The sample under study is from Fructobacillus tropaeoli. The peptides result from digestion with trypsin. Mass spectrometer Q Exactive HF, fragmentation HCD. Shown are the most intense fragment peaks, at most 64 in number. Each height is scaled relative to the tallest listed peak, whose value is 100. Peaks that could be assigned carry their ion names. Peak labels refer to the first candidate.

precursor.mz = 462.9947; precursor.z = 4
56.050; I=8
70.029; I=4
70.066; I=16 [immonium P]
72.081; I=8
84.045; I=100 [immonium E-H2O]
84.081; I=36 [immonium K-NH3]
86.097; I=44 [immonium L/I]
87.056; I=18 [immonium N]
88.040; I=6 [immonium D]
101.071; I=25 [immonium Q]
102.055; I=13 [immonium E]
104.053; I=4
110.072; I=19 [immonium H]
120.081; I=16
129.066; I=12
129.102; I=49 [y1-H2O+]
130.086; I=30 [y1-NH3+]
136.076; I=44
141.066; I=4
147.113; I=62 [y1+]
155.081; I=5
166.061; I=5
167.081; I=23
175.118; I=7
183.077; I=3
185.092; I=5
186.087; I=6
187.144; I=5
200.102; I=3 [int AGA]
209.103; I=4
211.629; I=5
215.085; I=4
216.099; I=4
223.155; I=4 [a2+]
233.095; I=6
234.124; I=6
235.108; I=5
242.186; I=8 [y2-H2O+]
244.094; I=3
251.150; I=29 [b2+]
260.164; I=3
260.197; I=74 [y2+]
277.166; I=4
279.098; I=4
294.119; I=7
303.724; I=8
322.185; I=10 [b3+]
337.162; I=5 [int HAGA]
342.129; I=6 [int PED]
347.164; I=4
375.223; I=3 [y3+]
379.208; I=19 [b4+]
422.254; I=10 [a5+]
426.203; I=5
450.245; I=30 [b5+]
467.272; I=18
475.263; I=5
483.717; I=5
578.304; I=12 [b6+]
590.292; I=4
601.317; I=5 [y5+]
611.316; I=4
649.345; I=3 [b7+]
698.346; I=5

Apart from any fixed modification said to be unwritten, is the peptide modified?
No, nothing to report.

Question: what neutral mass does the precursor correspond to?
Mass (neutral) 1847.950 Da, computed as (m/z − 1.00728) × 4.

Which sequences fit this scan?
LHAGAQANESLRPEDIK
Confidence: confident, 99%
Lower-ranked matches: -

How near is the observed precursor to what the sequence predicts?
Calc. m/z 462.9945, error +0.4 ppm.

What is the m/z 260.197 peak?
The signal at m/z 260.197 corresponds to y2+, namely the last 2 residues (IK), charge 1+.